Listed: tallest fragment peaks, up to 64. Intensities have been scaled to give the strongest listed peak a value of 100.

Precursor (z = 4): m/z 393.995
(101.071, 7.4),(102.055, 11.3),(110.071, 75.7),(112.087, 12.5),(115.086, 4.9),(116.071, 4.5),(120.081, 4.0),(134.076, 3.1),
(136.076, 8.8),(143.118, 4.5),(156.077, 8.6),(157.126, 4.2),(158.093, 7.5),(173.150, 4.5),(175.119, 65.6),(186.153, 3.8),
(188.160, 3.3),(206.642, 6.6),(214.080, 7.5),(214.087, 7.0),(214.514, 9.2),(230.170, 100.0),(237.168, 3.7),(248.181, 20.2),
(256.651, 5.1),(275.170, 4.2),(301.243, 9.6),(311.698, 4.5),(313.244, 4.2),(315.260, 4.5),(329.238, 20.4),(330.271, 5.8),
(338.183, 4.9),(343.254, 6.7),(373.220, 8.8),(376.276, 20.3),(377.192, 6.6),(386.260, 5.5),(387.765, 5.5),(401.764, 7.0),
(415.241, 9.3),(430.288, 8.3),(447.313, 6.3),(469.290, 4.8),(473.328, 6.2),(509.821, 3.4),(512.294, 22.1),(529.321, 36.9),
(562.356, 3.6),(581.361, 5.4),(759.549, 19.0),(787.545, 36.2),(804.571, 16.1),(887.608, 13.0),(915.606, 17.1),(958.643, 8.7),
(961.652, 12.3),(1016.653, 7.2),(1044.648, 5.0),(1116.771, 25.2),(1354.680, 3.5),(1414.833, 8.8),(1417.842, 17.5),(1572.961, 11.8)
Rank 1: (+229.16)-VTK(+229.16)QEPTRR
Confidence in the match: firm, 99%
Chemical formula: C62[13C]8H123N19[15N]2O19; Theoretical neutral mass: 1571.9513 Da; Bonds covered: 6 of 8; Species: Homo sapiens; Order not fixed by the main ion series: P6-R8
Marked peaks:
m/z 101.071: immonium Q
m/z 102.055: immonium E
m/z 112.087: immonium R-17
m/z 158.093: y1-17
m/z 175.119: y1
m/z 230.170: tag ion
m/z 256.651: y4-17^2+
m/z 301.243: a1
m/z 329.238: b1
m/z 415.241: y3-17
m/z 430.288: b2
m/z 512.294: y4-17
m/z 529.321: y4
m/z 759.549: a3
m/z 787.545: b3
m/z 887.608: a4
m/z 915.606: b4
m/z 1016.653: a5
m/z 1044.648: b5
m/z 1572.961: precursor

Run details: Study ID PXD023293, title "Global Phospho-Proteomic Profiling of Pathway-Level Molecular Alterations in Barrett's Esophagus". This one is from Homo sapiens. The sample: material: esophageal biopsy; multiplexed: Barrett's esophagus, paired adjacent normal and non-Barrett's control biopsies. Protease: trypsin. Instrument of acquisition: Q Exactive HF-X. Charge deconvolution was applied to those fragments whose charge was readable.